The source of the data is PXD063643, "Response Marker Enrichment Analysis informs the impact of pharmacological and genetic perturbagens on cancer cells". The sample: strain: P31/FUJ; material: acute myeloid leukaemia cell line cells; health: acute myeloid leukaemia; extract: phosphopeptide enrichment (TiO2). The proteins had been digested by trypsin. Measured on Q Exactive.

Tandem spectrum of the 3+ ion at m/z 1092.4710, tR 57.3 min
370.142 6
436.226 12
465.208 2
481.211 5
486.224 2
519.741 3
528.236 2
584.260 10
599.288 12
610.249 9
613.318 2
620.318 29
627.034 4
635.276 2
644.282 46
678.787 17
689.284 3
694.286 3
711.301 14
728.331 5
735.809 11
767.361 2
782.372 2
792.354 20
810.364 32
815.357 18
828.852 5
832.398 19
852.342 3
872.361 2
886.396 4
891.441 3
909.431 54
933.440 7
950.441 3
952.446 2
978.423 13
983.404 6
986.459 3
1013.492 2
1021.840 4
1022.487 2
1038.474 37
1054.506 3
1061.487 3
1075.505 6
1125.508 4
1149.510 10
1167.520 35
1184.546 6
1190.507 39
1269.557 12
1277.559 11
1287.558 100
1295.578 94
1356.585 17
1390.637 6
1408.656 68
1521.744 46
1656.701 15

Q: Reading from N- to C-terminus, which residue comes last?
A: K = lysine.

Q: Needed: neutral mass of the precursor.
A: Taking the proton mass 1.00728 off the m/z and then multiplying by 3 gives 3274.391 Da.

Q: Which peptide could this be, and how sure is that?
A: DIDHETVVEEQIIGENS[Phospho]PPDYSEYMTGK (prob. 99%)

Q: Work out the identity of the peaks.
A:
- y4, 436.226
- b4, 481.211
- int(VEEQ), 486.224
- b9 2+, 519.741
- b10 2+, 584.260
- y5, 599.288
- b5, 610.249
- y11-H2O 2+, 635.276
- y11 2+, 644.282
- y12-H3PO4 2+, 678.787
- b6, 711.301
- y6, 728.331
- y13-H3PO4 2+, 735.809
- a7, 782.372
- b7-H2O, 792.354
- b7, 810.364
- y7, 815.357
- y15-H3PO4 2+, 828.852
- b8, 909.431
- y8, 978.423
- b9, 1038.474
- b10, 1167.520
- y21-H3PO4 2+, 1184.546
- y10, 1190.507
- y11-H2O, 1269.557
- b11-H2O, 1277.559
- y11, 1287.558
- b11, 1295.578
- y12-H3PO4, 1356.585
- b12-H2O, 1390.637
- b12, 1408.656
- b13, 1521.744
- y15-H3PO4, 1656.701

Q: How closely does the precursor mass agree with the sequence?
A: The error is +0.3 ppm, given a calculated m/z of 1092.4706.

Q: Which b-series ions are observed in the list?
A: b4, b5, b6, b7, b8, b9, b10, b11, b12 and b13.